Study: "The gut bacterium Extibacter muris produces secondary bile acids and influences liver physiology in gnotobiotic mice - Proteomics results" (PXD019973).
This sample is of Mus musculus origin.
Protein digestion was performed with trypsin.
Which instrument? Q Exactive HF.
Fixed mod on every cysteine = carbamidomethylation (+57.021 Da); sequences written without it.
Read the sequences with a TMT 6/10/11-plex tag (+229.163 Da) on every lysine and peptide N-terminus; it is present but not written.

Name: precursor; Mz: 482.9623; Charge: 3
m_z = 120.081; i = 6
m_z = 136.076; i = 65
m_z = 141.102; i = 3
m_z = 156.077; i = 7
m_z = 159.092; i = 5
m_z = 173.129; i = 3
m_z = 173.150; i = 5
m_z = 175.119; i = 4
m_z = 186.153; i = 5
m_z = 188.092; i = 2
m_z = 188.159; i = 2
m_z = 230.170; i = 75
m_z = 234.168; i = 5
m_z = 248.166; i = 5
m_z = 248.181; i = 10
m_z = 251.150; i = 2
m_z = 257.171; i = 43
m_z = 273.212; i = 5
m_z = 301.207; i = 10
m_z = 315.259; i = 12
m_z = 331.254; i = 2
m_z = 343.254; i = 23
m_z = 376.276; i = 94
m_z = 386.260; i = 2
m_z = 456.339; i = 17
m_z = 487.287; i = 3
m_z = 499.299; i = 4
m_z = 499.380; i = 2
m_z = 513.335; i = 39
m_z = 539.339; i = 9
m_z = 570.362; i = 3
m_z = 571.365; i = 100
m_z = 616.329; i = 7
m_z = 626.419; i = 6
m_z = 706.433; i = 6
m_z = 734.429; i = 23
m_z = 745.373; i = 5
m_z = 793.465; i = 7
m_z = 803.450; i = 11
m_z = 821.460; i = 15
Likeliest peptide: LLDYSLHK
Assignment confidence: 0.99
Modifications: only the fixed ones
Theoretical neutral mass: 1445.8648 Da
Mass error: +0.2 ppm
Intensity explained: 83%
Bond coverage: 7 of 7
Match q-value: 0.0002
Source protein: Protein canopy homolog 3 (Cnpy3, Q9DAU1)
Location: 107-114
Taxon: Mus musculus
Residues the ladder does not order: none
Ions assigned:
376.28	y1
513.34	y2
257.17	y2 2+
626.42	y3
343.25	b1
456.34	b2
571.37	b3
734.43	b4
821.46	b5
803.45	b5-H2O
315.26	a1
706.43	a4
793.47	a5
251.15	int. LH
136.08	imm. Y
230.17	cleaved tag